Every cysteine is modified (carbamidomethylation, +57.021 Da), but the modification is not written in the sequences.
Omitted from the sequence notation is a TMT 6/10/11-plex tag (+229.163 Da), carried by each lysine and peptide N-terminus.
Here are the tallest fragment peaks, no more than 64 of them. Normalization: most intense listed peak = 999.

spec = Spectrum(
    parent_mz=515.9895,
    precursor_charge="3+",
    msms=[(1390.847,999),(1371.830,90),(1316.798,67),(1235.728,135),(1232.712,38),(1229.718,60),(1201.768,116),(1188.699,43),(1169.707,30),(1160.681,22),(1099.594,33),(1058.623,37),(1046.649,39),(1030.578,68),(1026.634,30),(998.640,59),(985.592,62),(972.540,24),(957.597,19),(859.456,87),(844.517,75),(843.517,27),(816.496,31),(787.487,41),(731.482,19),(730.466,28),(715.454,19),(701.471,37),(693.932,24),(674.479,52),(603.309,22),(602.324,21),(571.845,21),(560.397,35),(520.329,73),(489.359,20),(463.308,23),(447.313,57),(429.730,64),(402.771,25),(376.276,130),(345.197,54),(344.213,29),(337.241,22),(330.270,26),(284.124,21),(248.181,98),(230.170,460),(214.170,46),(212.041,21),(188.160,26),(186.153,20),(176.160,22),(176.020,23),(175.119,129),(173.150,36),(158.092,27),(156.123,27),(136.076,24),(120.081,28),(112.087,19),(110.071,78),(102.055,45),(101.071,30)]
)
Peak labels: {"376.276": "y1", "463.308": "y2", "520.329": "y3", "730.466": "y5", "787.487": "y6", "1201.768": "y8", "345.197": "b1", "816.496": "b4", "1026.634": "b6", "731.482": "a3", "998.640": "a6", "230.170": "intact tag"}
Candidates:
1) DGKGPIGSK (85%)
2) something else (15%)
Mods: only the fixed ones | Formula: C60[13C]12H123N14[15N]3O19 | Precursor mass error: -1.8 ppm | Explained intensity: 25% | Backbone bonds with an ion: 6 of 8 | Protein: ATP synthase F(1) complex subunit alpha, mitochondrial (ATP5F1A, P25705) | Position in protein: 159-167 | Species: Homo sapiens | Measured neutral mass: 1544.947 Da | Order taken from the database: G2-K3, P5-I6

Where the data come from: The sample was sourced from Homo sapiens. Experimental condition: material: esophageal biopsy; multiplexed: Barrett's esophagus, paired adjacent normal and non-Barrett's control biopsies. The sample was digested using trypsin. Data acquired on Q Exactive HF-X. These are deconvoluted peaks, so an ion of higher charge, the precursor included, can appear at its 1+ m/z.